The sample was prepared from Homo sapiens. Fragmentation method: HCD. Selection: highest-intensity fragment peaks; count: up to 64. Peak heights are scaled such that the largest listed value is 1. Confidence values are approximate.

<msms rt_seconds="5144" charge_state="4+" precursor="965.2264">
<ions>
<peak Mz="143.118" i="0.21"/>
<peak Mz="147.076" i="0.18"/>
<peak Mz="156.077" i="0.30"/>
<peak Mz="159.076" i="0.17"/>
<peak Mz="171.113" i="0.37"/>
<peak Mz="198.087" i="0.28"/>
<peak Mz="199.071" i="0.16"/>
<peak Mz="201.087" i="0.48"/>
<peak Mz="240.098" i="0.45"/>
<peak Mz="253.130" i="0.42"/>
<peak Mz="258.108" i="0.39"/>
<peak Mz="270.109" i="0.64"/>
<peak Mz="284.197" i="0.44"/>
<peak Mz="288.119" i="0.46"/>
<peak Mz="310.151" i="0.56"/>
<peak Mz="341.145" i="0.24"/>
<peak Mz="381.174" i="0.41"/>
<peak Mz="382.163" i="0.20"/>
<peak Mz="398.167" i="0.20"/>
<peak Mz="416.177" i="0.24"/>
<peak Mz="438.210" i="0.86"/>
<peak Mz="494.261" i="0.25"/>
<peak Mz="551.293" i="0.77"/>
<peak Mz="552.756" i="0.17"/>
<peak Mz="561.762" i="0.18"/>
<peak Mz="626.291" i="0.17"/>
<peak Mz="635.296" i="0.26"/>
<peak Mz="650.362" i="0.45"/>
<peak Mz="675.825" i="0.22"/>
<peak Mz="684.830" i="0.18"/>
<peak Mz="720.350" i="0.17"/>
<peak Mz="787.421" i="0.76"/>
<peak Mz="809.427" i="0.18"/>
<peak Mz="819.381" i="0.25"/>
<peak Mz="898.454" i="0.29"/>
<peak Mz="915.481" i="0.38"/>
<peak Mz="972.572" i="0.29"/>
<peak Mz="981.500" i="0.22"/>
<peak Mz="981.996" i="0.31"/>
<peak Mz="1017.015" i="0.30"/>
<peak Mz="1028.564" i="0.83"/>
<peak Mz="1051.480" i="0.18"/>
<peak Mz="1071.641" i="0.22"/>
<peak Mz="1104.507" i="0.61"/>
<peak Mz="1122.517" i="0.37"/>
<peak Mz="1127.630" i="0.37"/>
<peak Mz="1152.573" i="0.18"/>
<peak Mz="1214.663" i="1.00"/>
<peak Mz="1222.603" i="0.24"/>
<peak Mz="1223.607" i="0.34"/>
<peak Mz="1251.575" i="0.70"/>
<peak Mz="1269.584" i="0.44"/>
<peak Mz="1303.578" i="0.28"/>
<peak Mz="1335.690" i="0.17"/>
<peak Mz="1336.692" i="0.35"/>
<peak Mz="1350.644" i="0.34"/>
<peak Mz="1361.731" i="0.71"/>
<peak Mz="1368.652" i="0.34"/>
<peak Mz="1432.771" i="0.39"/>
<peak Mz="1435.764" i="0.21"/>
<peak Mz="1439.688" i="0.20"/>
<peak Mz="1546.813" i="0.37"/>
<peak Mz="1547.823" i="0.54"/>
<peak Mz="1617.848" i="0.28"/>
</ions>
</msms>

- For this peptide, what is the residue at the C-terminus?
  Histidine (H)

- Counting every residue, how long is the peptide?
  39 residues in total.

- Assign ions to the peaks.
  y1+: 156.077
y2+: 253.130
y3+: 310.151
y5+: 438.210
y6+: 551.293
y7+: 650.362
y8+: 787.421
y9+: 915.481
y10+: 1028.564
y11+: 1127.630
y12+: 1214.663
y13+: 1361.731
y14+: 1432.771
y15+: 1546.813
y16+: 1617.848
y16++: 809.427
y20++: 981.500
y21++: 1017.015
b2+: 258.108
b10+: 1051.480
b11+: 1122.517
b11++: 561.762
b12+: 1269.584
b12++: 635.296
b13+: 1368.652
b13++: 684.830
b14+: 1439.688
b14++: 720.350
y9-NH3+: 898.454
b2-H2O+: 240.098
b11-H2O+: 1104.507
b11-H2O++: 552.756
b12-H2O+: 1251.575
b12-H2O++: 626.291
b13-H2O+: 1350.644
b13-H2O++: 675.825
b16-H2O++: 819.381
internal VA-CO: 143.118
internal SA: 159.076
internal VA: 171.113
internal AE: 201.087
internal AES-H2O: 270.109
internal AES: 288.119
y20++ isotope: 981.996
y15+ isotope: 1547.823

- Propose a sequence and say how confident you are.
  EQNGDSLVHAAFVAESAVAGSAEANAFSVLQHVLGAGPH, near certain

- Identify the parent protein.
  Cytochrome b-c1 complex subunit 2, mitochondrial (UQCRC2, P22695), residues 260 to 298.

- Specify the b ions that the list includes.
  b2, b10, b11, b12, b13 and b14.

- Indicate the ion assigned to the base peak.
  Assignment for m/z 1214.663: y12+, i.e. the last 12 residues (SVLQHVLGAGPH), charge 1+.

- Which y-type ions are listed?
  y1, y2, y3, y5, y6, y7, y8, y9, y10, y11, y12, y13, y14, y15, y16, y20 and y21.